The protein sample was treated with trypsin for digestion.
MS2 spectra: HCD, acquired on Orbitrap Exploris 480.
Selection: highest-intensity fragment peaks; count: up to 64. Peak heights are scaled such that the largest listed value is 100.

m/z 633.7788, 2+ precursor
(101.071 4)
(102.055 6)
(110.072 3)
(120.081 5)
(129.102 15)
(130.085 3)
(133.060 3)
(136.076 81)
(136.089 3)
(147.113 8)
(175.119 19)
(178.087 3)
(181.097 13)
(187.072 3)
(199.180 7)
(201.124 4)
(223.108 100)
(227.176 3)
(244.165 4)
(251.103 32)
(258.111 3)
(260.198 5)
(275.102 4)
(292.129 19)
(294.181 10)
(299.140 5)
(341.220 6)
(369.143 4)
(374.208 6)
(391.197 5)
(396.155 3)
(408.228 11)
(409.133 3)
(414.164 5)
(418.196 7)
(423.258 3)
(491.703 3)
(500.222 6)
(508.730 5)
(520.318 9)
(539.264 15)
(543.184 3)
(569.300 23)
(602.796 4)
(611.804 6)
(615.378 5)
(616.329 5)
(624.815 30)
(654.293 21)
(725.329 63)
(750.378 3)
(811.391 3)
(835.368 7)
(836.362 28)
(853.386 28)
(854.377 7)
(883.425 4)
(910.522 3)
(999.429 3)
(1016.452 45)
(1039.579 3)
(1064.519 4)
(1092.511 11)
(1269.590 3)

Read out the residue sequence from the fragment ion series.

Charge 2+ and m/z 633.7788 put the neutral mass of the precursor at 1265.543 Da.

y ladder, starting at 19.018 for water plus a proton, read from the C-terminus:
y1 147.113: +128.095 = K
y2 294.181: +147.068 = F
y3 408.228: +114.047 = N
y4 539.264: +131.036 = M
y5 654.293: +115.029 = D
y6 725.329: +71.036 = A
y7 853.386: +128.057 = Q
y8 1016.452: +163.066 = Y
Taking the last y ion from MH+ leaves 250.10 = possibly S + Y

The b-ion series, read from the N-terminus, with a start of 1.007 (one proton):
b2 251.103: +250.096 = possibly C + F, or S + Y
b3 414.164: +163.061 = Y

These singly charged ions give only part of the sequence: [250.096]YQADMNFK.

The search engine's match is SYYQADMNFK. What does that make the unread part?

- SY: calculated 250.095, observed 250.096
The peptide's calculated mass is 1265.539 Da.

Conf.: secure, 99%
Ions assigned: 147.113 = y1 | 294.181 = y2 | 408.228 = y3 | 539.264 = y4 | 654.293 = y5 | 725.329 = y6 | 853.386 = y7 | 1016.452 = y8 | 508.730 = y8(2+) | 251.103 = b2 | 414.164 = b3 | 129.102 = y1-H2O | 130.085 = y1-NH3 | 391.197 = y3-NH3 | 836.362 = y7-NH3 | 418.196 = y7-H2O(2+) | 999.429 = y8-NH3 | 396.155 = b3-H2O | 223.108 = a2 | 187.072 = int AD | 292.129 = int YQ | 101.071 = immonium Q | 120.081 = immonium F | 136.076 = immonium Y